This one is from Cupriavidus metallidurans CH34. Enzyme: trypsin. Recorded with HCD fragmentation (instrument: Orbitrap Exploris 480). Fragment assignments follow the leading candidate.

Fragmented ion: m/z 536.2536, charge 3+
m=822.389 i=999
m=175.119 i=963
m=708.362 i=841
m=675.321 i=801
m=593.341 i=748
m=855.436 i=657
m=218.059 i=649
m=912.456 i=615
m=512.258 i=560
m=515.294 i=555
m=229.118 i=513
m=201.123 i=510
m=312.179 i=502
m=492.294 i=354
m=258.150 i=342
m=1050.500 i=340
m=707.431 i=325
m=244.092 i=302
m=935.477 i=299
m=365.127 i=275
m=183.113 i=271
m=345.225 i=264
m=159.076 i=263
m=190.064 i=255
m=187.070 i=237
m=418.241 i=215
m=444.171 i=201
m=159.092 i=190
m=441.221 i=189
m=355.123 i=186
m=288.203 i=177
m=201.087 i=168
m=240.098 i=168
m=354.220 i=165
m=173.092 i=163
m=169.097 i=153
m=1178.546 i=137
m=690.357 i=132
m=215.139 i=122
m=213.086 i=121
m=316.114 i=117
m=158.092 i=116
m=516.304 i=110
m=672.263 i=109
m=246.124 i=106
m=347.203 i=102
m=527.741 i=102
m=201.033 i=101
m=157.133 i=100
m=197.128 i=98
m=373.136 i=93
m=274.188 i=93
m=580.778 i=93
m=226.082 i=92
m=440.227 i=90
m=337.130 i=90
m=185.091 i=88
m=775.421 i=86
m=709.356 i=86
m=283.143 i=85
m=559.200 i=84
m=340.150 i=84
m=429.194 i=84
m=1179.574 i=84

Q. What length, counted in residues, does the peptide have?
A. 13 residues long.

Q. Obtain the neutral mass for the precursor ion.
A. The neutral mass is 1605.739 Da, from (m/z − 1.00728) × 3.

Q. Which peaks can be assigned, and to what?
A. y1 = 175.119 | y2 = 312.179 | y3 = 441.221 | y4 = 512.258 | y5 = 675.321 | y6 = 822.389 | y7 = 935.477 | y8 = 1050.500 | b2 = 229.118 | b4 = 429.194 | y1-NH3 = 158.092 | y9-H2O++ = 580.778 | a2 = 201.123 | internal-DAE = 316.114 | internal-EQD-H2O = 355.123 | internal-EQD = 373.136 | internal-DAEQ = 444.171

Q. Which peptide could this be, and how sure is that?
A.
- LDAEQDIFYAEHR (0.99)

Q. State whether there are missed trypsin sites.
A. None were missed.